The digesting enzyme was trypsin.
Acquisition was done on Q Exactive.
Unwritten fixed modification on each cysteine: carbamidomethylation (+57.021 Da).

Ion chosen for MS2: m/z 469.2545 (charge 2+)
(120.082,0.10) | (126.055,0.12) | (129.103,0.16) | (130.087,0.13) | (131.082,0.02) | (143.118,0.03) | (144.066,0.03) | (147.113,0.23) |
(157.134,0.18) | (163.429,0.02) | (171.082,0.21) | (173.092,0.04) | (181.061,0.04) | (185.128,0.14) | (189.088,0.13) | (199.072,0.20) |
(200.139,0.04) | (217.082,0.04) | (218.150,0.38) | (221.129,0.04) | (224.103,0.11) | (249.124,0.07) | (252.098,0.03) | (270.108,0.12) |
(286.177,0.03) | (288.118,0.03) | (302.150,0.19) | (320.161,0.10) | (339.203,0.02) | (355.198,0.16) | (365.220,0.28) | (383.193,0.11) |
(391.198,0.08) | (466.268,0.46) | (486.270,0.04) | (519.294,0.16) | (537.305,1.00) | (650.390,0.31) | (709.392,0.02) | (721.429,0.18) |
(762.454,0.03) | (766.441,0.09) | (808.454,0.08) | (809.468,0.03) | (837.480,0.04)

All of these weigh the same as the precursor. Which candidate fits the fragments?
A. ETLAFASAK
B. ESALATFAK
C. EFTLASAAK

B fits best.

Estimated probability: 0.99
Interpreted peaks:
* 147.113 = y1
* 218.150 = y2
* 365.220 = y3
* 466.268 = y4
* 537.305 = y5
* 650.390 = y6
* 721.429 = y7
* 808.454 = y8
* 217.082 = b2
* 288.118 = b3
* 129.103 = y1-H2O
* 130.087 = y1-NH3
* 200.139 = y2-H2O
* 519.294 = y5-H2O
* 199.072 = b2-H2O
* 270.108 = b3-H2O
* 383.193 = b4-H2O
* 189.088 = a2
* 157.134 = AL-CO internal
* 173.092 = AT internal
* 185.128 = AL internal
* 221.129 = TF-CO internal
* 249.124 = TF internal
* 286.177 = LAT internal
* 302.150 = ATF-H2O internal
* 320.161 = ATF internal
* 391.198 = ATFA internal
* 120.082 = F immonium